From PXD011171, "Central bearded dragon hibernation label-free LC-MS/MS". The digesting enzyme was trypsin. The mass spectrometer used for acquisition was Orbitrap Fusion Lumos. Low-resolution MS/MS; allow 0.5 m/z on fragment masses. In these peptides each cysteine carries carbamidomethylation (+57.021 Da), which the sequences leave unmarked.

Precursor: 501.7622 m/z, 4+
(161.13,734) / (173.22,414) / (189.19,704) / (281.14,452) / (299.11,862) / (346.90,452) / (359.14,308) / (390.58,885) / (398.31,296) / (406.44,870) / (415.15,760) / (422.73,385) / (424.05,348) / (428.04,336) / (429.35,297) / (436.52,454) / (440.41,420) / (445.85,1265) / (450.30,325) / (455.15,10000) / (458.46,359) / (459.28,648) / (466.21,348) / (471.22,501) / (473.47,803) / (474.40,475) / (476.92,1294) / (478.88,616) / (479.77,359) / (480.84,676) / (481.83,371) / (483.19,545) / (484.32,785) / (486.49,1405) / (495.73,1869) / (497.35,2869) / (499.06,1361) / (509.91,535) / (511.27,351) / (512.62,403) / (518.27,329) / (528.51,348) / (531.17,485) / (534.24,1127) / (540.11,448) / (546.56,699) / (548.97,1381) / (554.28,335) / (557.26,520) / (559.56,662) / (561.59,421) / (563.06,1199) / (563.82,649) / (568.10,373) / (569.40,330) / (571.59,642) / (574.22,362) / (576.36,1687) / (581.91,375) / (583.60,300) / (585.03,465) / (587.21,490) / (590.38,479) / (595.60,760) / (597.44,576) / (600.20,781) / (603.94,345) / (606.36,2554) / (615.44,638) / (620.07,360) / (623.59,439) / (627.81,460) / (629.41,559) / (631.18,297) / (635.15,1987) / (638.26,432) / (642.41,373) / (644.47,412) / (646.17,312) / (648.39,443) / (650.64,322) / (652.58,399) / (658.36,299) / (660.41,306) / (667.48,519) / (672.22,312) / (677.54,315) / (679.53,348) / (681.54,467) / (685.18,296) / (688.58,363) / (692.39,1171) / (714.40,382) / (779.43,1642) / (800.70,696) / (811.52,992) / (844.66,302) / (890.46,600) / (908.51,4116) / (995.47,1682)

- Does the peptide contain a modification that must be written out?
  No, nothing to report.

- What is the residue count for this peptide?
  Peptide length = 18 residues.

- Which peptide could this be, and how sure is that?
  TSESPSRHVDPPVQRSPK (0.99)

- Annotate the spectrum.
  615.44 [y5], 714.40 [y6], 811.52 [y7], 406.44 [y7^2], 908.51 [y8], 455.15 [y8^2], 534.24 [y14^3], 563.06 [y15^3], 606.36 [y16^3], 635.15 [y17^3], 189.19 [b2], 548.97 [b10^2], 161.13 [a2], 497.35 [p-18^4]

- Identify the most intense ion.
  m/z 455.15 represents y8^2, namely the last 8 residues (PPVQRSPK), charge 2+.

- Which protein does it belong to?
  Septin-9 isoform X1 (SEPTIN9, A0A6J0T3T9), residues 73 to 90.

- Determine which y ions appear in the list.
  y5, y6, y7, y8, y14, y15, y16 and y17.